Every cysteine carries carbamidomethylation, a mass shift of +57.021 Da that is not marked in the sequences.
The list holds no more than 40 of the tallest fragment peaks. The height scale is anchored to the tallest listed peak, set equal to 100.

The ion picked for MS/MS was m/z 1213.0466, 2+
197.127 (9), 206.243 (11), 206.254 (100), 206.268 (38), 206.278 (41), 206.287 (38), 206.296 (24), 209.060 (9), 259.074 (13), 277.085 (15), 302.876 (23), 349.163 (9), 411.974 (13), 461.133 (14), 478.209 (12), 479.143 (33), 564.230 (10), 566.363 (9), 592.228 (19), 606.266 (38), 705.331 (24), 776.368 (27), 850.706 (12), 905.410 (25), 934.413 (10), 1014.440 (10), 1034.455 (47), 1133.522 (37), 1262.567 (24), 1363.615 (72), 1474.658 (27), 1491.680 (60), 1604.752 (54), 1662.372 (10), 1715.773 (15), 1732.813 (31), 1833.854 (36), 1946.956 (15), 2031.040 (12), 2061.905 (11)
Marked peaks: 349.163 -> y2 +CR(me), 478.209 -> y3 +E, 606.266 -> y4 +Q, 705.331 -> y5 +V, 776.368 -> y6 +A, 905.410 -> y7 +E, 1034.455 -> y8 +E, 1133.522 -> y9 +V, 1262.567 -> y10 +E, 1363.615 -> y11 +T, 1491.680 -> y12 +Q, 1604.752 -> y13 +L, 1732.813 -> y14 +Q, 1833.854 -> y15 +T, 1946.956 -> y16 +L, 277.085 -> b2 +M(ox)E, 479.143 -> b4 +SD, 592.228 -> b5 +L, 934.413 -> b8 +TQL, 1474.658 -> y12-NH3, 1715.773 -> y14-NH3, 259.074 -> b2-H2O, 461.133 -> b4-H2O, 564.230 -> a5
Match: M(ox)ESDLTQLQTEVEEAVQECR(me) (confidence 0.70) or M(ox)ESDLTQLQTEVEEAVQE(me)CR (confidence 0.20)
The site of the modification is ambiguous.
Taxon: Mus musculus

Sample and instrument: The sample was obtained from Mus musculus. Sample details: treatment: anti-MCCA antibody pull-down. Enzyme used for proteolysis: trypsin. Mass spectrometer Q Exactive, fragmentation HCD.